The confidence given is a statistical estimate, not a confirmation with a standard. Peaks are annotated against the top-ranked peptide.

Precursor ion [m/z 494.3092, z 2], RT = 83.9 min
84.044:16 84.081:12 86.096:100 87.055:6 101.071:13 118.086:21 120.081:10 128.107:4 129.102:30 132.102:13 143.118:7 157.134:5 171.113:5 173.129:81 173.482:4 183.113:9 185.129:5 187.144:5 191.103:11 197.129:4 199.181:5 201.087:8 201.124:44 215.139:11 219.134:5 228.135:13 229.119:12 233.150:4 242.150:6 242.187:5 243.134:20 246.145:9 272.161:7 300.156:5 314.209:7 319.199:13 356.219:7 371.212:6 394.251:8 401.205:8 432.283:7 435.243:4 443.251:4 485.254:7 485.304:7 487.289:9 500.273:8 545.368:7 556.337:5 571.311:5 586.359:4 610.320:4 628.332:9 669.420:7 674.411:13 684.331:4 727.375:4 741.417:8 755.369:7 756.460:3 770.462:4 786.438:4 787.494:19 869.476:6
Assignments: 191.103 is y2 +TA | 319.199 is y3 +K | 432.283 is y4 +L | 545.368 is y5 +L | 229.119 is b2 +DI | 443.251 is b4 +LT | 556.337 is b5 +L | 669.420 is b6 +L | 201.124 is a2 | 314.209 is a3 | 485.304 is precursor-H2O++ | 84.081 is K-NH3 immonium | 86.096 is L/I immonium
First choice: DILTLLKTA [90%]
Chemical formula: C45H82N10O14; Monoisotopic mass: 986.6012 Da; Species: Homo sapiens; Precursor neutral mass: 986.604 Da; Order taken from the database: D1-I2, L3-T4, T8-A9
Probable co-eluting peptide: SLAEVAGLQV, 2+, precursor 493.78. Ions: 118.086 is y1 | 246.145 is y2 | 272.161 is b3 | 401.205 is b4 | 487.289 is y5 | 500.273 is b5 | 571.311 is b6 | 586.359 is y6 | 628.332 is b7 | 741.417 is b8 | 786.438 is y8 | 869.476 is b9

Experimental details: This one is from Homo sapiens. The sample: run type: fraction series; strain: SK-N-MC expressing HLA-A*02:01; material: cells; health: Ewing sarcoma; treatment: interferon gamma; dose: 100 IU/mL; time: 24 h; extract: HLA class I peptides (bb7.2 immunoprecipitation); fraction: 3. Keep in mind that nobody digested this sample with a protease before measuring it. For these measurements the instrument was Orbitrap Fusion and fragmentation was done by HCD.